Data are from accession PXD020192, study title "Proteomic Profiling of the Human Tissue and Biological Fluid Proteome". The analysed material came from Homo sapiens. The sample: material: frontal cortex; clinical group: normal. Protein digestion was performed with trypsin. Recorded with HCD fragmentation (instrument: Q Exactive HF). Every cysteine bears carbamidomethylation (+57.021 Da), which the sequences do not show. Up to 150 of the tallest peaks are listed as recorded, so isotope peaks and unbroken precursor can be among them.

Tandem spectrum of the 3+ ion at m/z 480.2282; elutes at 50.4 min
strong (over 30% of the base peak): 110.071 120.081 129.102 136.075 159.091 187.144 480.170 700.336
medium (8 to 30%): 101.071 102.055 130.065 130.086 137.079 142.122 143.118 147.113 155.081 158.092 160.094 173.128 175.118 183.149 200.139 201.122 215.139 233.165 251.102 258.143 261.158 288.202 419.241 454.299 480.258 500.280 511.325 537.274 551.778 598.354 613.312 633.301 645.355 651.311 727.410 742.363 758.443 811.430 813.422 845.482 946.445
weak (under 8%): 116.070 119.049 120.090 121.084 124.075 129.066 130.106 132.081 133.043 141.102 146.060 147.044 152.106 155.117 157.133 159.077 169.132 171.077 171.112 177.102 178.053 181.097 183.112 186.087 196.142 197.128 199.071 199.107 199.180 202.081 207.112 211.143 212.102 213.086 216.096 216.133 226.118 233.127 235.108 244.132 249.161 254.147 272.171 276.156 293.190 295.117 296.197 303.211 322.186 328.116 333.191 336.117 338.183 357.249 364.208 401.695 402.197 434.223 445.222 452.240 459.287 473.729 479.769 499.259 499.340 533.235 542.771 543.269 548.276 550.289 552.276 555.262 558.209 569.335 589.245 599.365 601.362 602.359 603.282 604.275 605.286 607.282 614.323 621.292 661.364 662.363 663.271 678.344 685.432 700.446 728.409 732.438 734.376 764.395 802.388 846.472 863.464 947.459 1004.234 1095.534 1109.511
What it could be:
1. LTDYGFEGHPFR (probable, 90%)
PTMs: none
Error: -3.4 ppm
Intensity explained: 30%
Cleavages seen: 9 of 11
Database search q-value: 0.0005
Protein's organism: Homo sapiens
Measured neutral mass: 1437.663 Da
Residues the ladder does not order: L1-T2, G8-H9
Peaks accounted for:
102.055	E immonium
110.071	H immonium
120.081	F immonium
121.084	F immonium isotope
136.075	Y immonium
137.079	Y immonium isotope
158.092	y1-NH3
175.118	y1
187.144	a2
197.128	b2-H2O
215.139	b2
322.186	y2
336.117	int. DYG
419.241	y3
445.222	y7 2+
473.729	y8 2+
555.262	y9 2+
613.312	y5
742.363	y6
946.445	y8
1109.511	y9